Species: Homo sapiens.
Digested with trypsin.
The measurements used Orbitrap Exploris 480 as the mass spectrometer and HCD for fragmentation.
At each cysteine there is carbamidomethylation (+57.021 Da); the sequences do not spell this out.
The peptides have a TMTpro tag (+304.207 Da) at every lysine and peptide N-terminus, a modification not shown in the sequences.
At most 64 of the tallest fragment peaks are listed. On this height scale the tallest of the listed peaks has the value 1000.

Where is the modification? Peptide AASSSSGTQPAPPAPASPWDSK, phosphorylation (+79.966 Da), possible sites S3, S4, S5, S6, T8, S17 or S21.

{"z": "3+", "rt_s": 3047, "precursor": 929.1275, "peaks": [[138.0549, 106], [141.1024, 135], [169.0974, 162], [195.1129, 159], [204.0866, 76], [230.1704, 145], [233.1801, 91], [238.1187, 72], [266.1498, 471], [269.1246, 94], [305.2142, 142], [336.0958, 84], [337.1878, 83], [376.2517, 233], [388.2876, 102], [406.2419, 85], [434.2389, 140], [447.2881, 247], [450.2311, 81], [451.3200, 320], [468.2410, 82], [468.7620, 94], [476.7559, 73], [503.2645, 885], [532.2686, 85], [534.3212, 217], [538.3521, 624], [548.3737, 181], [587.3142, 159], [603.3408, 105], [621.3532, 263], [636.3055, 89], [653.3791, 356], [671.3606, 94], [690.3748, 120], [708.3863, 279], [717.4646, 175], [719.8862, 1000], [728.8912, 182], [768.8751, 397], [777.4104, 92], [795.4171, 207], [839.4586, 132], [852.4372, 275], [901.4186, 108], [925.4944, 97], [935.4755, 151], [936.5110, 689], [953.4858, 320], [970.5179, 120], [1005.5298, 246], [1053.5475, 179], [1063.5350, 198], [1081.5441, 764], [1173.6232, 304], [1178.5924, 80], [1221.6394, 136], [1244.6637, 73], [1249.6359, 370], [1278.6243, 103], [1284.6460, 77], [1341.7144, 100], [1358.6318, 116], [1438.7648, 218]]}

There is a fit between y(2) at 538.3521, y(3) at 653.3791 and y(5) at 936.5110 and S17, and none between y(2) at 538.3521, y(3) at 653.3791 and y(5) at 936.5110 and S21. S17 accounts for y(11)^2 at 768.8751, b(9) at 1081.5441 and b(11) at 1249.6359, which T8 cannot do. Fits S17, not S6: y(11)^2 at 768.8751, b(9) at 1081.5441 and b(11) at 1249.6359. The peptide is AASSSSGTQPAPPAPAS(ph)PWDSK; the site is S17.

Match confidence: 99%
Peak assignments: 141.10 [int. PA-CO], 169.10 [int. PA], 195.11 [int. PP], 266.15 [int. PAP], 305.21 [intact tag], 336.10 [int. PAS(ph)], 337.19 [int. APPA], 376.25 [b(1)], 434.24 [int. PAPPA], 447.29 [b(2)], 451.32 [y(1)], 468.76 [y(5)^2], 534.32 [b(3)], 538.35 [y(2)], 587.31 [y(8)-H3PO4^2], 603.34 [b(4)-H2O], 621.35 [b(4)], 636.31 [y(8)^2], 653.38 [y(3)], 671.36 [y(10)-H3PO4^2], 690.37 [b(5)-H2O], 708.39 [b(5)], 719.89 [y(11)-H3PO4^2], 768.88 [y(11)^2], 777.41 [b(6)-H2O], 795.42 [b(6)], 839.46 [y(4)], 852.44 [b(7)], 925.49 [a(8)], 935.48 [b(8)-H2O], 936.51 [y(5)], 953.49 [b(8)], 1005.53 [y(6)-H3PO4], 1053.55 [a(9)], 1063.54 [b(9)-H2O], 1081.54 [b(9)], 1173.62 [y(8)-H3PO4], 1178.59 [b(10)], 1221.64 [a(11)], 1244.66 [y(9)-H3PO4], 1249.64 [b(11)], 1341.71 [y(10)-H3PO4], 1438.76 [y(11)-H3PO4]